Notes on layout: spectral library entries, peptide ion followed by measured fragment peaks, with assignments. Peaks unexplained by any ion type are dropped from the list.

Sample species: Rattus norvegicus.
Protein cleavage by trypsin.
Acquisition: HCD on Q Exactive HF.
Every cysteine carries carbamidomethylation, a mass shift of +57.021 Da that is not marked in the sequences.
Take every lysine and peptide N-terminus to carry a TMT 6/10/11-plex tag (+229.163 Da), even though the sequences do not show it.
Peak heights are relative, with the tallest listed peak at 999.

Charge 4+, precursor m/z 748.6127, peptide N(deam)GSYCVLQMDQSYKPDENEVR
101.072	125	immonium Q
104.053	53	immonium M
133.043	329	immonium C(cam)
136.076	266	immonium Y
175.119	180	y1+
185.166	39	internal VL-CO
213.160	39	internal VL
230.170	492	tag ion
232.112	38	internal CV-CO
242.151	190	internal LQ
244.093	56	internal DQ
260.107	49	internal CV
274.187	227	y2+
345.198	190	b1+
375.132	67	internal QMD
429.702	70	y7++
471.242	39	b3-H2O+
489.252	217	b3+
517.275	86	y4+
608.337	190	y8++
624.321	78	a4+
646.316	288	y5+
652.316	477	b4+
689.864	218	y9++
733.380	275	y10++
736.417	39	internal QSYK
761.343	44	y6+
784.351	105	a5+
788.402	60	y11-H2O++
788.898	150	y11-NH3++
797.410	498	y11++
812.345	882	b5+
846.417	54	y12-NH3++
854.923	607	y12++
858.398	542	y7+
883.421	153	a6+
911.415	999	b6+
920.443	792	y13++
975.467	120	y14-H2O++
975.961	377	y14-NH3++
984.472	596	y14++
1024.500	346	b7+
1041.016	326	y15++
1090.550	81	y16++
1152.550	106	b8+
Est. probability: 0.99

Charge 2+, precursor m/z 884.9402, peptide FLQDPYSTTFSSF
120.081	435	immonium F
136.076	149	immonium Y
147.077	32	internal SS-CO
166.087	144	y1+
175.072	102	internal SS
221.129	56	internal TF-CO
230.171	233	tag ion
233.129	84	internal PY-CO
235.108	117	y2-H2O+
249.124	60	internal TF
253.119	171	y2+
261.124	37	internal PY
318.144	51	internal TFS-H2O
322.140	51	y3-H2O+
330.144	54	internal PYS-H2O
336.157	33	internal TFS
340.151	56	y3+
348.156	67	internal PYS
377.235	57	b1+
490.322	94	b2+
618.384	250	b3+
733.410	999	b4+
965.527	81	a6+
993.527	332	b6+
1062.546	68	b7-H2O+
1080.562	135	b7+
1163.602	79	b8-H2O+
1181.607	71	b8+
1264.649	162	b9-H2O+
1282.644	61	b9+
Est. probability: 0.99

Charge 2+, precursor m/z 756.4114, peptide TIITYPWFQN
101.071	106	immonium Q
120.081	644	immonium F
133.061	66	y1+
136.076	228	immonium Y
159.092	999	immonium W
230.171	324	tag ion
243.109	319	y2-H2O+
244.092	286	y2-NH3+
261.120	205	y2+
331.218	74	b1+
391.163	99	y3-NH3+
408.188	88	y3+
416.310	42	a2+
431.208	83	internal PWF
444.302	172	b2+
557.388	264	b3+
640.425	259	b4-H2O+
658.436	506	b4+
691.318	44	y5+
793.503	106	a5+
821.500	614	b5+
918.547	49	b6+
1076.640	62	a7+
1104.632	154	b7+
Est. probability: 0.99

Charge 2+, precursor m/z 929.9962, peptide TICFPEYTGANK
136.076	35	immonium Y
230.171	999	tag ion
303.225	77	a1+
331.219	370	b1+
376.276	474	y1+
416.311	70	a2+
426.292	55	b2-H2O+
444.303	365	b2+
490.318	149	y2+
561.356	66	y3+
576.343	69	a3+
604.333	416	b3+
618.381	214	y4+
719.425	152	y5+
723.407	234	a4+
751.402	401	b4+
882.491	144	y6+
920.985	209	parent-H2O++
921.487	338	parent-NH3++
977.499	88	b6+
1011.534	54	y7+
1108.586	634	y8+
1140.559	66	b7+
1241.604	44	b8+
1255.660	130	y9+
1369.676	41	b10+
1415.679	188	y10+
1483.708	65	b11+
1528.781	88	y11+
Est. probability: 0.99